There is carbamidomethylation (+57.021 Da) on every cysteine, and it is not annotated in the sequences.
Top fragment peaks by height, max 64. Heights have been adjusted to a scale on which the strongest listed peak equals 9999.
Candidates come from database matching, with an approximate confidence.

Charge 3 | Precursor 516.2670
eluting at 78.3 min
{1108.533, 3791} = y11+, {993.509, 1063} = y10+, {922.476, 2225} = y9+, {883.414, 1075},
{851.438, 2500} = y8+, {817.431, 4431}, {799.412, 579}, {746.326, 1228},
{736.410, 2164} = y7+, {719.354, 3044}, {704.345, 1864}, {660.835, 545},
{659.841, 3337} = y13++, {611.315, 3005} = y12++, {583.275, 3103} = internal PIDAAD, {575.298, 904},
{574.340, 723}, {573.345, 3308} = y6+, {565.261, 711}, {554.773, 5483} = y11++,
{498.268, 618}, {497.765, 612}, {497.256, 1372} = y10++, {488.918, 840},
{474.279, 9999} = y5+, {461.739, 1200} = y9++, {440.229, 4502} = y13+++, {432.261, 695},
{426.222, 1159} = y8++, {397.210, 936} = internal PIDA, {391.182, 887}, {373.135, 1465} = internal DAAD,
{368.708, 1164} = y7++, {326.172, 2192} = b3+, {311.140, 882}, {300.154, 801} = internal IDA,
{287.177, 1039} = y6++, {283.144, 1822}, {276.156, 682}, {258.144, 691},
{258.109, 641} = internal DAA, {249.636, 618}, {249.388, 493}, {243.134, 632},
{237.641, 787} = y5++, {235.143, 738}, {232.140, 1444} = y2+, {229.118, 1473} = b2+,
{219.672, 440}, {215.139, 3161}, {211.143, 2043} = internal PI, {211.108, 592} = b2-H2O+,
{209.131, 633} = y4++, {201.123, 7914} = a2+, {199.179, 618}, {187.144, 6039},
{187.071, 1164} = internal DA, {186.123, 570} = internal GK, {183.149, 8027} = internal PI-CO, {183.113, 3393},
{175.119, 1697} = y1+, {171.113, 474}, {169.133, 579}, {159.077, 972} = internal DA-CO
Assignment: EVPIDAADYVGGKGR
Certainty: 0.99
Mods: none; Formula: C67H107N19O23; Calculated monoisotopic mass: 1545.7787 Da; Precursor error: +0.3 ppm; Bonds covered: 12 of 14; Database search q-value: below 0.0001; Taxon: Aquifex aeolicus

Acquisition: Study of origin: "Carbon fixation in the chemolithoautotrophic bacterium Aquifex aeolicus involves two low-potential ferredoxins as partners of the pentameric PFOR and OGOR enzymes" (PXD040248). The material is from Aquifex aeolicus. Cells lysed, total soluble and membrane proteins solubilised in 5% SDS, trypsin digested on S-Trap micro columns; nano-LC C18 (EASY-spray) on Q Exactive Plus, top-10 data-dependent acquisition, Proteome Discoverer/Sequest search. Sample conditions: strain: VF5; material: cells; medium: SME mineral medium with H2/CO2 and thiosulfate; time: late exponential phase; extract: soluble fraction. Proteolytic enzyme: trypsin. The experiment used HCD for fragmentation.